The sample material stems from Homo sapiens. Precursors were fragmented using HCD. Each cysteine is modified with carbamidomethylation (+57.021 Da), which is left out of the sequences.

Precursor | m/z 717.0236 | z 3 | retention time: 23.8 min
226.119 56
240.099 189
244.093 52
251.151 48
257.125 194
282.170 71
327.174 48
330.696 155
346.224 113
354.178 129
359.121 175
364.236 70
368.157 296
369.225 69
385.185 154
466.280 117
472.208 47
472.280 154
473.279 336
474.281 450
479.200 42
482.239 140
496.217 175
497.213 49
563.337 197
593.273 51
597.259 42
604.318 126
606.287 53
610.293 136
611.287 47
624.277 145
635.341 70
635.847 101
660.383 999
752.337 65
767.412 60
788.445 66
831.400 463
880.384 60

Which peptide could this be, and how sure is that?
1. (-17.03)-QQQQQQQPQQQQPPPPPR (firm)

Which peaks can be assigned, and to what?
{"y3 +PPR": 369.23, "y4 +P": 466.28, "y5 +P": 563.34, "y5++": 282.17, "y6 +P": 660.38, "y6++": 330.70, "y7 +Q": 788.45, "y11++": 635.34, "b2 +(-17.03)-QQ": 240.10, "b3 +Q": 368.16, "b4 +Q": 496.22, "b5 +Q": 624.28, "b6 +Q": 752.34, "internal-QP": 226.12, "internal-QQ": 257.13, "internal-QQP": 354.18, "internal-QQQ": 385.19, "internal-QQQP": 482.24, "internal-PQQQQ": 610.29, "y11++ M+1": 635.85}

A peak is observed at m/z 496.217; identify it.
The ion b4 gives the peak at m/z 496.217; it corresponds to the first 4 residues (QQQQ), charge 1+.

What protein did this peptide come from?
H2.0-like homeobox protein (HLX, Q14774), residues 126 to 143.

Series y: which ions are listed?
y3, y4, y5, y6, y7 and y11.

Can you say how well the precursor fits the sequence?
The calculated value is m/z 717.0226, and the resulting error is +1.4 ppm.